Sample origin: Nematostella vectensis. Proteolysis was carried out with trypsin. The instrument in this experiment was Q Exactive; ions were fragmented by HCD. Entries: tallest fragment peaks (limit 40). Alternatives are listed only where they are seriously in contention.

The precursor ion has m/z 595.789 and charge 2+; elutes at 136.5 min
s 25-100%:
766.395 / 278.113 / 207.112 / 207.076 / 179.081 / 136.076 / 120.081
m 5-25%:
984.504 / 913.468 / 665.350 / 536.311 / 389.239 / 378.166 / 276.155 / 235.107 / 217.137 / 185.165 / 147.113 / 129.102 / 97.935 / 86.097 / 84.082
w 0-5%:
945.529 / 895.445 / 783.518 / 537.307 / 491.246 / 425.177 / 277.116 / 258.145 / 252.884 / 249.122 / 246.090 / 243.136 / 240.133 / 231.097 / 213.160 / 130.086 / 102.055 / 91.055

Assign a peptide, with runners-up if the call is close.
[+43.0058]-YAFTEFLEK, 0.85

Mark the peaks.
136.076 = imm(Y); 179.081 = a1; 207.076 = b1; 120.081 = imm(F); 766.395 = y6; 278.113 = b2; 86.097 = imm(L/I); 913.468 = y7; 984.504 = y8; 536.311 = y4; 147.113 = y1; 276.155 = y2; 378.166 = int. FTE; 665.350 = y5; 389.239 = y3; 129.102 = y1-H2O; 84.082 = imm(K-NH3); 258.145 = y2-H2O; 130.086 = y1-NH3; 249.122 = int. FT; 491.246 = int. TEFL; 425.177 = b3; 102.055 = imm(E); 243.136 = int. LE; 231.097 = int. TE; 277.116 = int. EF